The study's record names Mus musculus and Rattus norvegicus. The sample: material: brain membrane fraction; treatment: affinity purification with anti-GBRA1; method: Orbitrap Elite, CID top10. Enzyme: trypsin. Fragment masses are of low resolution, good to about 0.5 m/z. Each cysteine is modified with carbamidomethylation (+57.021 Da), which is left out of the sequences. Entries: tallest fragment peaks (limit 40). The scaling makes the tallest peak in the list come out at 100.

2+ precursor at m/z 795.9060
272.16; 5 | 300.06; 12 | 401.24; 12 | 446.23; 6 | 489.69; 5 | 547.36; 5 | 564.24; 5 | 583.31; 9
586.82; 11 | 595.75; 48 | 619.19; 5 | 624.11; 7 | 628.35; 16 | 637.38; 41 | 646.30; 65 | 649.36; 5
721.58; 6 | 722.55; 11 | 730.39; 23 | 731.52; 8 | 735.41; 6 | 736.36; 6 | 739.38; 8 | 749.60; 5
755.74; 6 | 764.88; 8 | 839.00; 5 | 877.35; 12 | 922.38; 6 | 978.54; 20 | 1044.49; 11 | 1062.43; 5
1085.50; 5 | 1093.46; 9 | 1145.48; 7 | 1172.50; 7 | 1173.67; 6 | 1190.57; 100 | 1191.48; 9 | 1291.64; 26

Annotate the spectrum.
272.16 (a2); 300.06 (b2); 401.24 (b3); 446.23 (y4); 489.69 (y8^2+); 547.36 (y9^2+); 583.31 (y5); 586.82 (y10-H2O^2+); 595.75 (y10^2+); 637.38 (y11-H2O^2+); 646.30 (y11^2+); 730.39 (y6); 731.52 (y6 isotope); 739.38 (y12^2+); 877.35 (y7); 978.54 (y8); 1093.46 (y9); 1145.48 (b9); 1172.50 (y10-H2O); 1173.67 (y10-H2O isotope); 1190.57 (y10); 1191.48 (y10 isotope); 1291.64 (y11)

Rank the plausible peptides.
IWTPDTFFHNGKK
Reliability: 99%

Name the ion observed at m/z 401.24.
The ion observed at m/z 401.24 is b3. It represents the first 3 residues (IWT), charge 1+.

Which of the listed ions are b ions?
b2, b3 and b9.

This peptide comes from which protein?
Gamma-aminobutyric acid receptor subunit alpha-1 (Gabra1, P62812, Mus musculus), residues 120 to 132; it is shared, with other genes numbering 7.

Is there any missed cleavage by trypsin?
1, located after K12.